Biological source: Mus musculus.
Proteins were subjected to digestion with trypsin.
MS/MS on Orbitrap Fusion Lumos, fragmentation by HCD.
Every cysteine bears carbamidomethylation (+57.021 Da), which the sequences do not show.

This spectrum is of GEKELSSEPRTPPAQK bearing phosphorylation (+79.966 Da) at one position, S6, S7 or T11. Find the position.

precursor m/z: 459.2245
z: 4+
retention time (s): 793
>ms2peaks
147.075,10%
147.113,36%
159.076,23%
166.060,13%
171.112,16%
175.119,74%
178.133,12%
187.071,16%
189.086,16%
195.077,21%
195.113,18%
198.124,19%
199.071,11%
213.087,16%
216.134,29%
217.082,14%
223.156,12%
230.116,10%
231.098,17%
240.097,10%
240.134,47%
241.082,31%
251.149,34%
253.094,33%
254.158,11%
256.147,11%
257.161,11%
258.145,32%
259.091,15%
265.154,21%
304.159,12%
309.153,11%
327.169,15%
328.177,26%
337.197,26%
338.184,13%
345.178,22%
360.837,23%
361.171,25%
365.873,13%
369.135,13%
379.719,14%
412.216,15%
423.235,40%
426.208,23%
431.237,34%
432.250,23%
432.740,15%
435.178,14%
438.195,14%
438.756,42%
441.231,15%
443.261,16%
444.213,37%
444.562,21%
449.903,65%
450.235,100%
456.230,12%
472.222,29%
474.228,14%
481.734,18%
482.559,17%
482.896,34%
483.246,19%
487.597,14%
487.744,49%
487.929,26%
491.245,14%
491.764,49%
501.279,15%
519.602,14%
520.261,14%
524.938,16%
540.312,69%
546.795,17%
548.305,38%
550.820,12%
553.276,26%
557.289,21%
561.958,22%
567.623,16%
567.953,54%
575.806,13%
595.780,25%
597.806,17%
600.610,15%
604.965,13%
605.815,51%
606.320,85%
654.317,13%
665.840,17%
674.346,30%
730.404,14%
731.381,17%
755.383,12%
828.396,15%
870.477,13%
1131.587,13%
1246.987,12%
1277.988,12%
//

It sits on T11: GEKELSSEPRT(ph)PPAQK. On the basis of y6²⁺ at 361.171 and y8²⁺ at 487.744, the site that fits is T11, not S7. The assignment to T11 agrees with y6²⁺ at 361.171, y8²⁺ at 487.744 and y10²⁺ at 595.780, while the assignment to S6 does not.

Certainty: 99%
Assigned peaks:
147.113: y1
443.261: y4
540.312: y5
361.171: y6²⁺
487.744: y8²⁺
595.780: y10²⁺
187.071: b2
444.213: b4
557.289: b5
257.161: y2-H2O
258.145: y2-NH3
438.756: y8-H3PO4²⁺
546.795: y10-H3PO4²⁺
159.076: a2